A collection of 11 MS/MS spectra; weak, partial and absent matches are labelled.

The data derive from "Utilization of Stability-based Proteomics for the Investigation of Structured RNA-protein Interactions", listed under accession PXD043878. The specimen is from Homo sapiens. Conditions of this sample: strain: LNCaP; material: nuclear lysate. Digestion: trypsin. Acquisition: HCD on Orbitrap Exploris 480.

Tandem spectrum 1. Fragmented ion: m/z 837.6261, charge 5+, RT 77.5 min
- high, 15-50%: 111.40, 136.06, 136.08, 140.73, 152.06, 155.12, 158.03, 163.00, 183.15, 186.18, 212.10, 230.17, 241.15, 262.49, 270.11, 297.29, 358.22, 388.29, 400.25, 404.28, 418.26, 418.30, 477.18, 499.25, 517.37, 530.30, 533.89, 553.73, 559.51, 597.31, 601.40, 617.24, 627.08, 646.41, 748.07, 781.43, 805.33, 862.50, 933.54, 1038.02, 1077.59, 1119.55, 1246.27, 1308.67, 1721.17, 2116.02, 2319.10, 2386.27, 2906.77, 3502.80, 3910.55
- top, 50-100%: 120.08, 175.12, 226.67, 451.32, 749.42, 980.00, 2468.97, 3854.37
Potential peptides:
1) (tmtpro)-VLECLASGIVMPDGSGIYDPCEK(tmtpro)EATDAIGHLDR at M+1 [high, 90%]
Protein: Interleukin enhancer-binding factor 3 (ILF3, Q12906)
Protein positions: 275-308
Protein's organism: Homo sapiens
Order taken from the database: S7-G8, I9-D19, P20-D27, A28-I29, G30-D33
Matched peaks: Y immonium = 136.08 | y1 = 175.12 | internal-PDG = 270.11 | b1 = 404.28 | b2 = 517.37 | y5 = 597.31 | b3 = 646.41 | b4 = 749.42 | y7 = 781.43 | b5 = 862.50 | b6 = 933.54 | y15²⁺ = 980.00 | b8 = 1077.59

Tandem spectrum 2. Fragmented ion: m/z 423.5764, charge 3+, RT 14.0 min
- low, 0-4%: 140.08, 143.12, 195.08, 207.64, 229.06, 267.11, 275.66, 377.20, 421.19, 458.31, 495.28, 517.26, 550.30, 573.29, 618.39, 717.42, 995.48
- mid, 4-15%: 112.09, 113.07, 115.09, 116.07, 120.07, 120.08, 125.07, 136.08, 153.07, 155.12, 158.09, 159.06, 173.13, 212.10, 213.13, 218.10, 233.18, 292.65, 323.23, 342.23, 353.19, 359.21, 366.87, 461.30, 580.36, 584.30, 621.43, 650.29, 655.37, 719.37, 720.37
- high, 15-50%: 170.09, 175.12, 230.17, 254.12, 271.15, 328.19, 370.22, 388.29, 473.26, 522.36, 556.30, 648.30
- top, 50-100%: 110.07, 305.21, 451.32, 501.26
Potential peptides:
1) NRVMM(ox)VAK(tmtpro) [high, 95%]
2) NRVM(ox)MVAK(tmtpro) [very low, 5%]
Positional isomers that this scan does not fully resolve.
Precursor error: +0.7 ppm
Protein: Protein disulfide-isomerase A3 (PDIA3, P30101)
Protein positions: 281-288
Protein's organism: Homo sapiens
Order taken from the database: N1-R2
Matched peaks, taking the likeliest candidate: R-NH3 immonium = 112.09 | b2-NH3 = 254.12 | b2 = 271.15 | tag ion = 305.21 | a3 = 342.23 | b3-NH3 = 353.19 | b3 = 370.22 | y1 = 451.32 | a4 = 473.26 | b4 = 501.26 | y2 = 522.36 | b5-CH4SO = 584.30 | y3 = 621.43 | b5 = 648.30

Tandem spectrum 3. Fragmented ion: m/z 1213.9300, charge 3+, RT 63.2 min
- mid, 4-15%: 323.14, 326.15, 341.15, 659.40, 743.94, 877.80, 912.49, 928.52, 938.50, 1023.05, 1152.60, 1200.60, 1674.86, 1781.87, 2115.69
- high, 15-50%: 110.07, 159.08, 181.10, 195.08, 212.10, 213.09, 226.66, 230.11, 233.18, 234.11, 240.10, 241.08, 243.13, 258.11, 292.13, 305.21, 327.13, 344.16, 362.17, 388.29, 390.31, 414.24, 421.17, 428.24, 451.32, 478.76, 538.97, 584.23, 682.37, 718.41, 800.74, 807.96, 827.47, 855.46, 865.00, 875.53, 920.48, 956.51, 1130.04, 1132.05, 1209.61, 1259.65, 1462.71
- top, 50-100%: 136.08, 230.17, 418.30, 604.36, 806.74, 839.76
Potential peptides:
1) (tmtpro)-IADNHTPK(tmtpro)ELGMEEEDVIEVYQEQTGG [high, 90%]
Precursor error: -6.2 ppm
Protein: Small ubiquitin-related modifier 1 (SUMO1, P63165)
Protein positions: 71-97
Protein's organism: Homo sapiens
Termini: one end was not made by the enzyme
Order taken from the database: A2-D3, P7-E9, L10-E13, E14-D16, V17-E23, T25-G27
Matched peaks: H immonium = 110.07 | Y immonium = 136.08 | y3 = 234.11 | tag ion = 305.21 | y4-H2O = 344.16 | y4 = 362.17 | a1 = 390.31 | b1 = 418.30 | internal-YQE = 421.17 | b5²⁺ = 428.24 | b6²⁺ = 478.76 | b3 = 604.36 | internal-PK(tmtpro)E = 659.40 | b4 = 718.41 | b9²⁺ = 807.96 | a5 = 827.47 | b5 = 855.46 | a6 = 928.52 | b6-H2O = 938.50 | b6 = 956.51 | b13²⁺ = 1023.05 | b16-H2O²⁺ = 1200.60 | b16²⁺ = 1209.61

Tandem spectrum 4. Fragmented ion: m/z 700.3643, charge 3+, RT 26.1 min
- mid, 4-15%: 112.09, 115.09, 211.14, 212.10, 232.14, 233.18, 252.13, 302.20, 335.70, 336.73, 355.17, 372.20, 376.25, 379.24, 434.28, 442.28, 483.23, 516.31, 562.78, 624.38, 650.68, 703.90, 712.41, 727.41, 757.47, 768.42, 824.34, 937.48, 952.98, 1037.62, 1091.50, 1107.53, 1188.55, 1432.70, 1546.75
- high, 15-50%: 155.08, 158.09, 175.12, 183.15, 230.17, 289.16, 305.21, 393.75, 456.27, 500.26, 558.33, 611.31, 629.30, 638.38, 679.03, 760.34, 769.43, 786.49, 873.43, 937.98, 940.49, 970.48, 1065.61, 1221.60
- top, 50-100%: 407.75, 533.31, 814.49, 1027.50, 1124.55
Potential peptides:
1) (tmtpro)-R(me2)GGPGGPPGPLMEQM(ox)GGR [moderate, 80%]
2) none of these [very low, 20%]
Matched peaks: R-NH3 immonium = 112.09 | y1-NH3 = 158.09 | y1 = 175.12 | internal-GGP = 212.10 | y2 = 232.14 | internal-GPP = 252.13 | y3 = 289.16 | b3²⁺ = 302.20 | tag ion = 305.21 | y4-CH4SO = 372.20 | b5²⁺ = 379.24 | b6²⁺ = 407.75 | b7²⁺ = 456.27 | y5-CH4SO = 500.26 | b9²⁺ = 533.31 | y6-CH4SO = 629.30 | b11²⁺ = 638.38 | parent-CH4SO³⁺ = 679.03 | b12²⁺ = 703.90 | b5 = 757.47 | y7-CH4SO = 760.34 | b13²⁺ = 768.42 | a6 = 786.49 | b6 = 814.49 | y7 = 824.34 | y8-CH4SO = 873.43 | y9-CH4SO = 970.48 | y10-CH4SO = 1027.50 | a9 = 1037.62 | b9 = 1065.61 | y10 = 1091.50 | y11-CH4SO = 1124.55 | y11 = 1188.55 | y12-CH4SO = 1221.60 | y15-CH4SO = 1432.70 | y17-CH4SO = 1546.75

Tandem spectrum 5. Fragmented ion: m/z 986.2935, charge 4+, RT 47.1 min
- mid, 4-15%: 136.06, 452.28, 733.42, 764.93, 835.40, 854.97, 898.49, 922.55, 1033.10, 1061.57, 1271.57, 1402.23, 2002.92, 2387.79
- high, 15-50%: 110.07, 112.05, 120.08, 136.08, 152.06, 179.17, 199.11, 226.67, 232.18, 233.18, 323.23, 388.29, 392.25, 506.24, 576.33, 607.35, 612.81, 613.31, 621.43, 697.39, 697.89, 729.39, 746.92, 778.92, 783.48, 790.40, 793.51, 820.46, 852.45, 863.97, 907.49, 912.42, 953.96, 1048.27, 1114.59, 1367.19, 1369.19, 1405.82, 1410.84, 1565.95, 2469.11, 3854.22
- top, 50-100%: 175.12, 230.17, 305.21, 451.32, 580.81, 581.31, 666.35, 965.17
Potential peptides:
1) (tmtpro)-SM(ox)WEK(tmtpro)GNVFSSPTAAGTPNK(tmtpro)ETAGLK(tmtpro) at M+1 [high, 85%]
2) none of these [very low, 15%]
Protein: Caldesmon (CALD1, Q05682)
Protein positions: 714-739
Protein's organism: Homo sapiens
Order taken from the database: M2-N7, S10-T17, P18-K20, T22-A23, G24-L25
Matched peaks: F immonium = 120.08 | tag ion = 305.21 | b1 = 392.25 | y1 = 451.32 | y3 = 621.43 | b7²⁺ = 729.39 | b8²⁺ = 778.92 | y9²⁺ = 783.48 | b4-CH4SO = 790.40 | y5 = 793.51 | b9²⁺ = 852.45 | y6 = 922.55 | y9 = 1565.95

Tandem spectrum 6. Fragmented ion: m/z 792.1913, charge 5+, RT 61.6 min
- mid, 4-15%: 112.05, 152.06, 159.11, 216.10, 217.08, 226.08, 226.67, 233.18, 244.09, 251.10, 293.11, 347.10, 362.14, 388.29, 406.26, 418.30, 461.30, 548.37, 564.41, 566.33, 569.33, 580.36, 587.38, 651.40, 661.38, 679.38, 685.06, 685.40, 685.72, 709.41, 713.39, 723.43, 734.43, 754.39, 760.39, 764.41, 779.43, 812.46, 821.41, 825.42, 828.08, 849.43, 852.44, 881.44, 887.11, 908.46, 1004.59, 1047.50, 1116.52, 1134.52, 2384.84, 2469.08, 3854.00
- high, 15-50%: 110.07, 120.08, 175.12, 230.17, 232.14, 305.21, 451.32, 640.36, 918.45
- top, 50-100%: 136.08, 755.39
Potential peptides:
1) (tmtpro)-TYADYESVNECMEGVCK(tmtpro)M(ox)YEEHLK(tmtpro)R at M+1 [low, 45%]
2) (tmtpro)-TYADYESVNECM(ox)EGVCK(tmtpro)MYEEHLK(tmtpro)R at M+1 [low, 40%]
3) none of these [very low, 15%]
Positional isomers that this scan does not fully resolve.
Protein: Enhancer of rudimentary homolog (ERH, P84090)
Protein positions: 18-42
Protein's organism: Homo sapiens
Matched peaks, taking the likeliest candidate: H immonium = 110.07 | Y immonium = 136.08 | y1 = 175.12 | internal-NE-CO = 216.10 | internal-ES = 217.08 | internal-NE-H2O = 226.08 | internal-NE = 244.09 | internal-YE = 293.11 | tag ion = 305.21 | internal-NEC = 347.10 | b1 = 406.26 | b2 = 569.33 | b3 = 640.36 | b4 = 755.39 | b5 = 918.45 | b6 = 1047.50 | b7-H2O = 1116.52 | b7 = 1134.52

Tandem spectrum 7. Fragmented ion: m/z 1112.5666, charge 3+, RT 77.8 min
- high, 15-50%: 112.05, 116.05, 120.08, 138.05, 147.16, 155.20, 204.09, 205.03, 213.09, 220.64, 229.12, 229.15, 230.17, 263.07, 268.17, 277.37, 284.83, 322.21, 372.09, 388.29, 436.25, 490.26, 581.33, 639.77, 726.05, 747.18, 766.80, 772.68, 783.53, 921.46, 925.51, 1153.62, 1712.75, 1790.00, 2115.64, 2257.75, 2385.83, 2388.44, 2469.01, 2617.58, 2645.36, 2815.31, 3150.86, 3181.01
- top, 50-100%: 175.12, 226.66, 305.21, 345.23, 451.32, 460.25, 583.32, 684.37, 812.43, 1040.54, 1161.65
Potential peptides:
1) (tmtpro)-MFTAGIDLM(ox)DMASDILQPK(tmtpro)GDDVAR at M+1 [low, 45%]
2) (tmtpro)-MFTAGIDLMDM(ox)ASDILQPK(tmtpro)GDDVAR at M+1 [low, 40%]
3) (tmtpro)-MFTAGIDLM(ox)DMASDILQ(deam)PK(tmtpro)GDDVAR [very low, 5%]
Protein: Delta(3,5)-Delta(2,4)-dienoyl-CoA isomerase, mitochondrial (ECH1, Q13011)
Protein positions: 113-137
Protein's organism: Homo sapiens
Matched peaks, taking the likeliest candidate: F immonium = 120.08 | y1 = 175.12 | tag ion = 305.21 | y3 = 345.23 | b1 = 436.25 | y4 = 460.25 | y8²⁺ = 581.33 | b2 = 583.32 | b3 = 684.37 | b5 = 812.43 | b6 = 925.51 | b7 = 1040.54 | b8 = 1153.62 | y8 = 1161.65

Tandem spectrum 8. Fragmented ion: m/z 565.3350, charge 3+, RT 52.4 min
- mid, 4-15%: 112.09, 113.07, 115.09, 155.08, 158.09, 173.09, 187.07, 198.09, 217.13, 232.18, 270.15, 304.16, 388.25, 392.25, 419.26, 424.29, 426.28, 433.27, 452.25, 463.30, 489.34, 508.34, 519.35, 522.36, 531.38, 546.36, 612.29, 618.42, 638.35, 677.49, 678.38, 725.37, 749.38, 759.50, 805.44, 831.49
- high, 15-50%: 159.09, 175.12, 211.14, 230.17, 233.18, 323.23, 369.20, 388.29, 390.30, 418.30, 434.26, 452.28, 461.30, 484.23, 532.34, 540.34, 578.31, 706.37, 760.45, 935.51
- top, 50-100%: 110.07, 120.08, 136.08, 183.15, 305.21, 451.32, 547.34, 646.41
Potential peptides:
1) (tmtpro)-ELVIPLIQN(deam)GHR [very high, 99%]
Precursor error: -0.9 ppm
Protein: G-patch domain and KOW motifs-containing protein (GPKOW, Q92917)
Protein positions: 68-79
Protein's organism: Homo sapiens
Order taken from the database: P5-L6, G10-H11
Matched peaks: H immonium = 110.07 | R-NH3 immonium = 112.09 | y1-NH3 = 158.09 | y1 = 175.12 | tag ion = 305.21 | y3 = 369.20 | b1 = 434.26 | y4 = 484.23 | a2 = 519.35 | b2 = 547.34 | y5 = 612.29 | a3 = 618.42 | b3 = 646.41 | y6 = 725.37 | b4 = 759.50 | y8 = 935.51

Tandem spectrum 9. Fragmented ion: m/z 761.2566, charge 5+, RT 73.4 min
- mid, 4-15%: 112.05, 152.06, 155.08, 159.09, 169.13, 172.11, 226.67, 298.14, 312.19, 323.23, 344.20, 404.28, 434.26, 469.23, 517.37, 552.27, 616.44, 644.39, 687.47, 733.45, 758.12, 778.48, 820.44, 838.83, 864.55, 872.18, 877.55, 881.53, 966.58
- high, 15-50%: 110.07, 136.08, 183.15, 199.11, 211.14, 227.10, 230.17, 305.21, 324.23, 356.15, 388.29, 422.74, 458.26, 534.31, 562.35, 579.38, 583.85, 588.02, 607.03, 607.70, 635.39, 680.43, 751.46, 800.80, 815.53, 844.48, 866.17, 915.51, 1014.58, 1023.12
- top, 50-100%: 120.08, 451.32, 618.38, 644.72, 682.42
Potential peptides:
1) (tmtpro)-VLVAQHDVYK(tmtpro)GLLPEELTPLILATQK(tmtpro) at M+1 [very high, 99%]
Protein: Electron transfer flavoprotein subunit alpha, mitochondrial (ETFA, P13804)
Protein positions: 76-101
Protein's organism: Homo sapiens
Order taken from the database: H6-D7, Y9-K10, P14-E16, L17-T18, P19-I21
Matched peaks: H immonium = 110.07 | Y immonium = 136.08 | internal-LP-CO = 183.15 | internal-TP = 199.11 | internal-LP = 211.14 | internal-PE = 227.10 | tag ion = 305.21 | internal-LTP = 312.19 | internal-LLP = 324.23 | internal-PEE = 356.15 | b1 = 404.28 | y1 = 451.32 | internal-LPEE = 469.23 | b2 = 517.37 | b7²⁺ = 534.31 | y2-NH3 = 562.35 | y2 = 579.38 | b8²⁺ = 583.85 | b10³⁺ = 588.02 | b11³⁺ = 607.03 | b3 = 616.44 | b12³⁺ = 644.72 | y3 = 680.43 | b13³⁺ = 682.42 | b4 = 687.47 | y4-H2O = 733.45 | y4 = 751.46 | b16³⁺ = 800.80 | b5 = 815.53 | y5 = 864.55 | b18³⁺ = 872.18 | b10²⁺ = 881.53 | b12²⁺ = 966.58 | b13²⁺ = 1023.12

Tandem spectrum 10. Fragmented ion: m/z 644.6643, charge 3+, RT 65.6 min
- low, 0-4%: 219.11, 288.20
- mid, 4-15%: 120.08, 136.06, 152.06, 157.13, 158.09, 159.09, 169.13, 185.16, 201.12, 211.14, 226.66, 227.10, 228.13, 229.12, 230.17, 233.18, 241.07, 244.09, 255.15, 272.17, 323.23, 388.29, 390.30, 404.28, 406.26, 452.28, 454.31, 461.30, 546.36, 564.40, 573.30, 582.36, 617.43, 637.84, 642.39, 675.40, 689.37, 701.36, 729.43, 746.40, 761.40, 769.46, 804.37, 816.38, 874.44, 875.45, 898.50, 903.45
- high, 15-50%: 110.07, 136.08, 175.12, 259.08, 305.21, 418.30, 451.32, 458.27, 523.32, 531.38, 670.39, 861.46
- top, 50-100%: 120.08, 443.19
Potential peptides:
1) (tmtpro)-FAFVEFADQN(deam)SVPR [very high, 98%]
Precursor error: -2.0 ppm
Protein: Splicing regulatory glutamine/lysine-rich protein 1 (SREK1, Q8WXA9)
Protein positions: 108-121
Protein's organism: Homo sapiens
Order taken from the database: F6-A7, S11-V12
Matched peaks: F immonium = 120.08 | y1-NH3 = 158.09 | y1 = 175.12 | y2-NH3 = 255.15 | y2 = 272.17 | tag ion = 305.21 | b1 = 452.28 | y4 = 458.27 | b2 = 523.32 | y5 = 573.30 | a3 = 642.39 | b3 = 670.39 | y6 = 701.36 | b4 = 769.46 | y7 = 816.38 | b5 = 898.50

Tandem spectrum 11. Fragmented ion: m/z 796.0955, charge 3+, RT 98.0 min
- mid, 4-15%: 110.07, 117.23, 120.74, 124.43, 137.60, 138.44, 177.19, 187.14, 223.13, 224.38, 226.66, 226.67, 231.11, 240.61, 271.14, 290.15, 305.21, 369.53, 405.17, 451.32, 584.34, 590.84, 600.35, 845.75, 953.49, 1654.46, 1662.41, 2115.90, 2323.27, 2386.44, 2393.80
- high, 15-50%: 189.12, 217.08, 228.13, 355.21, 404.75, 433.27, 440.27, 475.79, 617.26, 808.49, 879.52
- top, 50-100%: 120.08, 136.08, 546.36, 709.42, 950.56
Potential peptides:
1) (tmtpro)-QIYVAAFTVQAAAETLSEVA [high, 90%]
Precursor error: -4.4 ppm
Protein: Glutamate carboxypeptidase 2 (FOLH1, Q04609)
Protein positions: 731-750
Protein's organism: Homo sapiens
Order taken from the database: F7-E18, V19-A20
Matched peaks: F immonium = 120.08 | Y immonium = 136.08 | y2 = 189.12 | internal-SE = 217.08 | internal-VQ = 228.13 | internal-QAA = 271.14 | tag ion = 305.21 | b1 = 433.27 | b2 = 546.36 | b3 = 709.42 | b4 = 808.49 | b5 = 879.52 | b6 = 950.56